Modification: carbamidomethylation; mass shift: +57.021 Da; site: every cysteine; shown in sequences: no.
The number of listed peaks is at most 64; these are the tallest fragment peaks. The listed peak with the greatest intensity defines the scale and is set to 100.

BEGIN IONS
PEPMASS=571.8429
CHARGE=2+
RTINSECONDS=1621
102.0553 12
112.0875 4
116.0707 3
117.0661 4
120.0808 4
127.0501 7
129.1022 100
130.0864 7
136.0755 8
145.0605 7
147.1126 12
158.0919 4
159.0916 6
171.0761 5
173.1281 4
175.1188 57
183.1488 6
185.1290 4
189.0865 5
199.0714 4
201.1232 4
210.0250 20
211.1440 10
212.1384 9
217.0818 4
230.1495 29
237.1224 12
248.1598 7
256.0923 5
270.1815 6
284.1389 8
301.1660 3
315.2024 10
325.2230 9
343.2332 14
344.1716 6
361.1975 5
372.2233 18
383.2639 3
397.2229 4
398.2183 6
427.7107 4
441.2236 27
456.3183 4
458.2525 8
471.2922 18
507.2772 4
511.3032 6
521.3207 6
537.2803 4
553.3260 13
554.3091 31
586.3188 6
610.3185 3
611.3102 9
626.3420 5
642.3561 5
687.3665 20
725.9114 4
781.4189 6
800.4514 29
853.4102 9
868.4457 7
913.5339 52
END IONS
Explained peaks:
- y1-H2O, 129.1022
- y1-NH3, 130.0864
- y1, 147.1126
- y2-NH3, 201.1232
- b2-H2O, 212.1384
- b2, 230.1495
- b5-H2O++, 270.1815
- y3, 315.2024
- b3-H2O, 325.2230
- b3, 343.2332
- y4, 372.2233
- b4, 456.3183
- y5, 471.2922
- y10++, 521.3207
- y6, 586.3188
- y7, 687.3665
- y8, 800.4514
- y9, 913.5339
Suggested sequence: TKLLTDVGPAK
Match confidence: 99%
Chemical formula: C51H91N13O16
Monoisotopic mass: 1141.6707 Da
Cleavages seen: 9 of 10
From protein: Cilia- and flagella-associated protein 52 (CFAP52, Q8N1V2)
Organism: Homo sapiens
Observed mass: 1141.671 Da
Residues whose order the peaks leave open: P9-A10

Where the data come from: The sample was taken from Homo sapiens. The sample: material: ejaculated spermatozoa. Proteins were proteolysed with trypsin. Tandem mass spectra were obtained by HCD.